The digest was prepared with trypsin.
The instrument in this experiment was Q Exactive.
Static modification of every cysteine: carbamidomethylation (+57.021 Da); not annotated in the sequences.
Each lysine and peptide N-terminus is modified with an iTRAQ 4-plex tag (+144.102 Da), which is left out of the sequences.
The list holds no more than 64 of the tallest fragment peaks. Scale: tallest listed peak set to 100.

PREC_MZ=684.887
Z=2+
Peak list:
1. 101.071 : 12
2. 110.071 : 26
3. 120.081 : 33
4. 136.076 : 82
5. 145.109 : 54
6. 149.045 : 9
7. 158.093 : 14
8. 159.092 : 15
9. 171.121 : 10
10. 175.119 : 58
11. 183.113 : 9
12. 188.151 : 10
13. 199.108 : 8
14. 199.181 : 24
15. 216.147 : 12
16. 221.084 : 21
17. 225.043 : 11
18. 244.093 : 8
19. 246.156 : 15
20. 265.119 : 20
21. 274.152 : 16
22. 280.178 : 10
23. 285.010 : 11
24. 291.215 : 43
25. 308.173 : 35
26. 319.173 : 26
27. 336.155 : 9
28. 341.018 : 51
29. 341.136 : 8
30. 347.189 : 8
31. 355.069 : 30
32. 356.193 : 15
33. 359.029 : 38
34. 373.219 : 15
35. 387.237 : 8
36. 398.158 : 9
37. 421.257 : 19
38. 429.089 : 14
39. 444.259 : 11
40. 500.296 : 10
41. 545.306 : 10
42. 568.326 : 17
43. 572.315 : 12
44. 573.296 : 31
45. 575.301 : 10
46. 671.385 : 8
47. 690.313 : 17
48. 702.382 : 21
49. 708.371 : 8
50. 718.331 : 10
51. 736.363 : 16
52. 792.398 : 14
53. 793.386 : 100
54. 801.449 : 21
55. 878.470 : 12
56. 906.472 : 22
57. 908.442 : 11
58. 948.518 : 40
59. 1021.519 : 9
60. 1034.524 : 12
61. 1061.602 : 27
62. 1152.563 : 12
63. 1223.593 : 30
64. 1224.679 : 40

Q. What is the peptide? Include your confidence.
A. YIFVEVTPTR
Posterior probability: 0.99

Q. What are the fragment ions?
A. y1 (175.119) | y3 (373.219) | y6 (702.382) | y7 (801.449) | y8 (948.518) | y9 (1061.602) | b1 (308.173) | b2 (421.257) | b3 (568.326) | y1-NH3 (158.093) | y3-NH3 (356.193) | a1 (280.178) | imm. F (120.081) | imm. Y (136.076) | tag ion (145.109)